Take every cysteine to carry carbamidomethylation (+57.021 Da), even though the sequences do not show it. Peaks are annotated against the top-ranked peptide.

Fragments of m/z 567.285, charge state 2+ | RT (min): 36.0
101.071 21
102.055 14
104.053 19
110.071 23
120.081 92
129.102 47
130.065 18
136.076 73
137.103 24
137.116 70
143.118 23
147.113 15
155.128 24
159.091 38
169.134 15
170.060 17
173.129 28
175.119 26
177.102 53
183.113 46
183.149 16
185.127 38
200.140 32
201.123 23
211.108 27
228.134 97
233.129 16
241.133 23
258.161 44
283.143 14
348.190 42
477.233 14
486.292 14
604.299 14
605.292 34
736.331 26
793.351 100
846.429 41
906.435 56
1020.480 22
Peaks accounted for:
y(1) 185.127
y(2) 348.190
y(3) 477.233
y(4) 605.292
y(5) 736.331
y(6) 793.351
y(7) 906.435
y(8) 1020.480
b(2) 228.134
b(2)-NH3 211.108
a(2) 200.140
Q immonium 101.071
E immonium 102.055
M immonium 104.053
Y immonium 136.076
Call: LNLGMQEYR(+10.01) (firm)
Modifications: a heavy SILAC label on R9; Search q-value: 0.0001; Source protein: Lysine-specific demethylase 9 (RSBN1, Q5VWQ0); Location: 320-328; Taxon: Homo sapiens; Order taken from the database: none

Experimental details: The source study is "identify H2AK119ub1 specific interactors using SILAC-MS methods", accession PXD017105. Derived from Homo sapiens. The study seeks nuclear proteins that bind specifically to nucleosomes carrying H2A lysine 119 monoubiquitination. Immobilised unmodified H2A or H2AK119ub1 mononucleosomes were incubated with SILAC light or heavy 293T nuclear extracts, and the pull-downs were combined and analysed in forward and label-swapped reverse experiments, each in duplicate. Recorded for this sample: strain: HEK293T; material: nuclear extract pull-down; extract: mononucleosome pull-down, in-gel digest; bait: H2AK119ub1 mononucleosome and unmodified H2A mononucleosome mixed. The proteins had been digested by trypsin. These are HCD spectra acquired on Q Exactive.